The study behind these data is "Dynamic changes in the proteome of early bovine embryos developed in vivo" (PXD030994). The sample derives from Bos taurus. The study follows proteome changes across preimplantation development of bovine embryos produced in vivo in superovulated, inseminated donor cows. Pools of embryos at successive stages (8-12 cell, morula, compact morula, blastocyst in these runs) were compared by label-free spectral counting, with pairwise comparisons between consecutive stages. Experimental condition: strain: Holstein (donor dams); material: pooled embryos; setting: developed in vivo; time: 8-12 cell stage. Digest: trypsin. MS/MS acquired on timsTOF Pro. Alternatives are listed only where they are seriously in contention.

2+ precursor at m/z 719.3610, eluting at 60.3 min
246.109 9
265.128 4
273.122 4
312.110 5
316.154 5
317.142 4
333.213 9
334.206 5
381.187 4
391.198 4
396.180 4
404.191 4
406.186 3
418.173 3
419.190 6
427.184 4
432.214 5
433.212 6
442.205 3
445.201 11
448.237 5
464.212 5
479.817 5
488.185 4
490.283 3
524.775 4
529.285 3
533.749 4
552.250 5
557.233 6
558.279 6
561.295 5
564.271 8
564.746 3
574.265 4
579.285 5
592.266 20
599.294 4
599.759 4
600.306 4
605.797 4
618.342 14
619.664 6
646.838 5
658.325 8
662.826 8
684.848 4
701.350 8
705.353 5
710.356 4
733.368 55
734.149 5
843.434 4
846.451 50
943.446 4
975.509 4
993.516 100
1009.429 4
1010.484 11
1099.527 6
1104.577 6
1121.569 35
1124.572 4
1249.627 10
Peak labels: b3+ at 317.142 | b4-H2O+ at 427.184 | y7-NH3++ at 432.214 | b4+ at 445.201 | b5+ at 558.279 | y9++ at 561.295 | y5+ at 618.342 | b6+ at 705.353 | p-H2O++ at 710.356 | y6+ at 733.368 | y8-H2O+ at 975.509 | y8+ at 993.516 | y9+ at 1121.569
Possible identities: {"SQTQLFDEQTLK": 0.75}
Precursor neutral mass: 1436.707 Da